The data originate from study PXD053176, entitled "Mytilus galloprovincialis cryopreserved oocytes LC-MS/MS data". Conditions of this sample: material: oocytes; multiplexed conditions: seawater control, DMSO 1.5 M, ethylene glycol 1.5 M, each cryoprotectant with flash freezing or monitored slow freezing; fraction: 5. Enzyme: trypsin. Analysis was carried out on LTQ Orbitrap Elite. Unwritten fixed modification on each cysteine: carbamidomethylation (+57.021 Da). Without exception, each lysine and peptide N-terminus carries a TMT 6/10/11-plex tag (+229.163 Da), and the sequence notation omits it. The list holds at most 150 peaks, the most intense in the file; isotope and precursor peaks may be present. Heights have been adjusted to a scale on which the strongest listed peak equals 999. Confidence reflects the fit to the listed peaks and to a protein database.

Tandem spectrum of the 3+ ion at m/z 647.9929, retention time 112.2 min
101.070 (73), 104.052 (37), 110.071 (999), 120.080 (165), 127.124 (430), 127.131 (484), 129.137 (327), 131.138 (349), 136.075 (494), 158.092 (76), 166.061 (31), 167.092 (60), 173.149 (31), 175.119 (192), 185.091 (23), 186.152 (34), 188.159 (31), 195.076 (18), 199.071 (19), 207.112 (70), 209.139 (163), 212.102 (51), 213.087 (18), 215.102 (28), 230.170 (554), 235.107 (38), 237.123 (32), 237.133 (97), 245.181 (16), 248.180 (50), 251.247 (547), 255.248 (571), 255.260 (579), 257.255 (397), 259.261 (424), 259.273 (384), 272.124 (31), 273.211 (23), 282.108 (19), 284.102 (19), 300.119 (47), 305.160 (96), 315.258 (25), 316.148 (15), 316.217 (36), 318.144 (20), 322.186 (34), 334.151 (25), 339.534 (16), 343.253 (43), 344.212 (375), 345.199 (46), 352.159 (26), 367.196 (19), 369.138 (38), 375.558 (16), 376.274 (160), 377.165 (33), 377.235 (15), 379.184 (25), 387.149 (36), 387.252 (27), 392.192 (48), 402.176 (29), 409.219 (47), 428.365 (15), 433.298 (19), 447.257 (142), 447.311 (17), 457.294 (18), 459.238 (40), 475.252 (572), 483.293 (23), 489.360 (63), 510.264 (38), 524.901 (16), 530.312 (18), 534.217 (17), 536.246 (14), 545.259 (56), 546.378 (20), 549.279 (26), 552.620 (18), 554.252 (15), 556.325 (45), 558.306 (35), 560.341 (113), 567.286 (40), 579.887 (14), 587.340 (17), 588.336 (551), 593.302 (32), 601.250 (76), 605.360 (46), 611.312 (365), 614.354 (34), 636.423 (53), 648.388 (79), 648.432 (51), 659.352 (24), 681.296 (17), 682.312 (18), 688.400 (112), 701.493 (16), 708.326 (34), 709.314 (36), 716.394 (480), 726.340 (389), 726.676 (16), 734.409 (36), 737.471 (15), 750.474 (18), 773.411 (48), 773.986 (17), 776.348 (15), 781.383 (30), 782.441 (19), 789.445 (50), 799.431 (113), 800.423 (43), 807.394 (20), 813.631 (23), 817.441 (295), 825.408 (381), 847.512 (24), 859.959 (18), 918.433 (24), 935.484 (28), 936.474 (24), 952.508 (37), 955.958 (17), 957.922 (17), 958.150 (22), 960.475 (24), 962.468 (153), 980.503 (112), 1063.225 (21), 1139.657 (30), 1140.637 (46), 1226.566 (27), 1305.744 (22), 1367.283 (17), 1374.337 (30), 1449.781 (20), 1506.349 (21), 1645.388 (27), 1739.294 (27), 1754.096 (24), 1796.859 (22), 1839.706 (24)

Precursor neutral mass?
Multiplying (m/z − 1.00728) by 3 gives a neutral mass of 1940.957 Da.

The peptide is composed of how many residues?
14 amino acid residues.

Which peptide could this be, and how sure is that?
#1 NMLQTYHVDTTSFR - 99%

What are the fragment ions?
imm H: 110.071
b2: 475.252
whole tag: 230.170
b3: 588.336
imm Y: 136.075
tag reporter: 127.131
b4: 716.394
tag reporter: 127.124
y6: 726.340
y7: 825.408
b1: 344.212
y5: 611.312
tag reporter: 131.138
tag reporter: 129.137
b5: 817.441
y1: 175.119
imm F: 120.080
internal-HV-28: 209.139
y8: 962.468
a2: 447.257
a3: 560.341
b5-18: 799.431
b6: 980.503
a4: 688.400
internal-HV: 237.133
y2-17: 305.160
y1-17: 158.092
imm Q: 101.070
internal-SF-28: 207.112
a5: 789.445
y3-17: 392.192
y3: 409.219
b5-17: 800.423
y4: 510.264
internal-SF: 235.107
imm M: 104.052
a6: 952.508
y6-17: 709.314
a1: 316.217
y6-18: 708.326
y2: 322.186
y5-18: 593.302
internal-TYH: 402.176
internal-VD: 215.102
y10: 1226.566
internal-HVD: 352.159
y7-18: 807.394
internal-VDT: 316.148